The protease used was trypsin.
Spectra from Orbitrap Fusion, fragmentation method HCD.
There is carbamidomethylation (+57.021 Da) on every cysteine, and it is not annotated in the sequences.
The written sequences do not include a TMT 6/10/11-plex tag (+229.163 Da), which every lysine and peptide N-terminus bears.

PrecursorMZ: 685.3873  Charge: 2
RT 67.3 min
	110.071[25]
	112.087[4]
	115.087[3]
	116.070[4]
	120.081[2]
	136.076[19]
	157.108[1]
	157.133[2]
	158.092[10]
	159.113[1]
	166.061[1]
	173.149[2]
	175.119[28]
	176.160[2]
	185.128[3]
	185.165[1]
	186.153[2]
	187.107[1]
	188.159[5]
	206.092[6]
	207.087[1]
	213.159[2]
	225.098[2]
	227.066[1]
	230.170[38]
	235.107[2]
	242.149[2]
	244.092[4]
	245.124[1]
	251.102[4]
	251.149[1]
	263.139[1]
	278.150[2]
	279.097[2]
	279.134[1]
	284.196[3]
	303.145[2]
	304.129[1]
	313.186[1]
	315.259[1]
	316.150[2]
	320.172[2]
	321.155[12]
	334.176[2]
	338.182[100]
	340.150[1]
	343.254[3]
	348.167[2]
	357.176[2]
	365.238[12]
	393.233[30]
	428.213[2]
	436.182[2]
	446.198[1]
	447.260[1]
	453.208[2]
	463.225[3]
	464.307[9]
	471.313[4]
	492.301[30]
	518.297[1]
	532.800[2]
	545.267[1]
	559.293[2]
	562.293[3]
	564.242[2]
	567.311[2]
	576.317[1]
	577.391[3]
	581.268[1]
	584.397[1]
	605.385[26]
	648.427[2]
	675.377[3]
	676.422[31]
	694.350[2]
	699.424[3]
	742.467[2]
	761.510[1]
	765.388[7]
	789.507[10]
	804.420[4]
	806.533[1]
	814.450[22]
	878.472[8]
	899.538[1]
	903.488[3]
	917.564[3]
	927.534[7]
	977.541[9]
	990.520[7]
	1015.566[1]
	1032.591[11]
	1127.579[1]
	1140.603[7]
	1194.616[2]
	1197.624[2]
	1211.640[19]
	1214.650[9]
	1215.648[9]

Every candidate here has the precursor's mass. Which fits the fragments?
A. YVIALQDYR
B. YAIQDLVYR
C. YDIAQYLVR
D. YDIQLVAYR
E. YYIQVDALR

The peptide is YVIALQDYR (A).

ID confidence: high
Ion assignments:
112.087  imm. R-NH3
136.076  imm. Y
157.108  y1-H2O
157.133  int. IA-CO
158.092  y1-NH3
175.119  y1
185.128  int. IA
185.165  int. VI-CO
213.159  int. VI
230.170  cleaved tag
242.149  int. LQ
244.092  int. QD
251.102  int. DY-CO
279.097  int. DY
284.196  int. VIA
313.186  int. ALQ
320.172  y2-H2O
321.155  y2-NH3
338.182  y2
357.176  int. LQD
365.238  a1
393.233  b1
428.213  int. ALQD
436.182  y3-NH3
453.208  y3
464.307  a2
492.301  b2
564.242  y4-NH3
577.391  a3
581.268  y4
605.385  b3
648.427  a4
676.422  b4
694.350  y5
761.510  a5
765.388  y6
789.507  b5
878.472  y7
917.564  b6
977.541  y8
1015.566  b7-NH3
1032.591  b7